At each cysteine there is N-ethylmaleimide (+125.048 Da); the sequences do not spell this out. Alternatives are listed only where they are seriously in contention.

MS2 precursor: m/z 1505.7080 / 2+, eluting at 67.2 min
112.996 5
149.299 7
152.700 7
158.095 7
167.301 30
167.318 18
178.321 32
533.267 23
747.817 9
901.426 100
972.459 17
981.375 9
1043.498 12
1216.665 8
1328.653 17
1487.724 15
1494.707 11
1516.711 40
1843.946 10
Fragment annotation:
mz,ion
901.426,y9
972.459,y10 +A
1043.498,y11 +A
1516.711,y16
1843.946,y19 +TLI
1494.707,b16
Proposed peptides:
1. GNGASYSTGADSVTLISTGVEAAPGADEGVEK | uncertain
Observed mass: 3009.401 Da

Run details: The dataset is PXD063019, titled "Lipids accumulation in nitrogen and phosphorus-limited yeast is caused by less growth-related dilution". Species in the dataset: Yarrowia lipolytica and Rhodotorula toruloides. Cleaved with trypsin. The data were collected using HCD fragmentation.